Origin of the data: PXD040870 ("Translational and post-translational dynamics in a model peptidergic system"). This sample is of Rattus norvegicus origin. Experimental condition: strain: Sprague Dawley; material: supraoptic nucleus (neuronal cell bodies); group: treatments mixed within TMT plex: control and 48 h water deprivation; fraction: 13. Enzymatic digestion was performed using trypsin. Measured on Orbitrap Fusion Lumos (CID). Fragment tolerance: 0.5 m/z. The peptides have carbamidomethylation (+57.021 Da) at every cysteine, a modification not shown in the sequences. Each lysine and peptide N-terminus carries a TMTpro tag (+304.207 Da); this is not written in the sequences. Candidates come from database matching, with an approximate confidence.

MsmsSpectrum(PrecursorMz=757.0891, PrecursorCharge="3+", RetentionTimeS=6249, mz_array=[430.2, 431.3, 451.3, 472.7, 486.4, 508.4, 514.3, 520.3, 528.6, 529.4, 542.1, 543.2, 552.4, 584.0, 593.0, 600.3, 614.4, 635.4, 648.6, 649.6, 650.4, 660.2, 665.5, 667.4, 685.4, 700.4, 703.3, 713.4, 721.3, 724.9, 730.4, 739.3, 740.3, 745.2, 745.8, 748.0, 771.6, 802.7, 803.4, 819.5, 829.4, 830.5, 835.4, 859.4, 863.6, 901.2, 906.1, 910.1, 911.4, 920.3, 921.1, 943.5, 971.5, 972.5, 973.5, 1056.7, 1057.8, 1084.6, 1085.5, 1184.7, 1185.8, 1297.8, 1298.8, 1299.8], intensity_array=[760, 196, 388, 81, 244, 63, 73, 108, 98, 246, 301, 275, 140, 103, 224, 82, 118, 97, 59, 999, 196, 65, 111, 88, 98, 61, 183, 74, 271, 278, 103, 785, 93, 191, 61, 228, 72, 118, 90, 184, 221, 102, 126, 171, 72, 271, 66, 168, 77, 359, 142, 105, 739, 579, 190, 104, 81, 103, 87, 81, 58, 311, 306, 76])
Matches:
- YYR(+0.98)APEVILGMGYK - likely, 70%
Interpreted peaks: 430.2 b4++ or y5++; 451.3 y1; 593.0 b7++ or y8++; 614.4 y2; 648.6 y9-H2O++; 649.6 b8++; 771.6 b3-NH3; 859.4 y5 or b4; 910.1 b13++; 1184.7 y8 or b7; 1297.8 b8; 1298.8 b8 isotope